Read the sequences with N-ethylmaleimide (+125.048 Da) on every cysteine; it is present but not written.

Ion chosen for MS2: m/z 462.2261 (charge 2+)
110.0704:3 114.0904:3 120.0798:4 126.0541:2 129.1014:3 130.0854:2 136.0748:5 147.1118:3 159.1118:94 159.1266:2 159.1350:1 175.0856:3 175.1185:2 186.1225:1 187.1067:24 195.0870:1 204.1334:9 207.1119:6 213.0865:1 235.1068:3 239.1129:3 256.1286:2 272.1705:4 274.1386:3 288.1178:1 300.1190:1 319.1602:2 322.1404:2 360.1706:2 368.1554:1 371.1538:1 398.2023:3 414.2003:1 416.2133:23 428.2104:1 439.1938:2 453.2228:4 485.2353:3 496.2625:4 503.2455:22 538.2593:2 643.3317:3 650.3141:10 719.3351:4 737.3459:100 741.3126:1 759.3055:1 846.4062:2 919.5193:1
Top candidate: SVSFSPDGK 0.99
Monoisotopic mass: 922.4396 Da | Cleavages seen: 7 of 8 | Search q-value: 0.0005 | Neutral mass: 922.438 Da | Stretches of unproven order: S1-V2
Interpreted peaks:
110.0704 3 ?
114.0904 3 ?
120.0798 4 imm. F
126.0541 2 ?
129.1014 3 y1-H2O+
130.0854 2 y1-NH3+
136.0748 5 ?
147.1118 3 y1+
159.1118 94 a2+
159.1266 2 ?
159.1350 1 ?
175.0856 3 ?
175.1185 2 ?
186.1225 1 y2-H2O+
187.1067 24 b2+
195.0870 1 ?
204.1334 9 y2+
207.1119 6 int(SF-CO)
213.0865 1 int(PD)
235.1068 3 int(SF)
239.1129 3 ?
256.1286 2 b3-H2O+
272.1705 4 ?
274.1386 3 b3+
288.1178 1 ?
300.1190 1 int(SPD)
319.1602 2 y3+
322.1404 2 int(SFS)
360.1706 2 y7-H2O++
368.1554 1 ?
371.1538 1 ?
398.2023 3 y4-H2O+
414.2003 1 ?
416.2133 23 y4+
428.2104 1 ?
439.1938 2 ?
453.2228 4 p-H2O++
485.2353 3 y5-H2O+
496.2625 4 ?
503.2455 22 y5+
538.2593 2 ?
643.3317 3 ?
650.3141 10 y6+
719.3351 4 y7-H2O+
737.3459 100 y7+
741.3126 1 ?
759.3055 1 ?
846.4062 2 ?
919.5193 1 ?

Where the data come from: Organisms in this study: Yarrowia lipolytica and Rhodotorula toruloides. Sample conditions: strain: IFO0880; material: cells; method: label-free data-dependent acquisition, Orbitrap Fusion Lumos. Protein digestion was performed with trypsin. Fragmentation mode: HCD.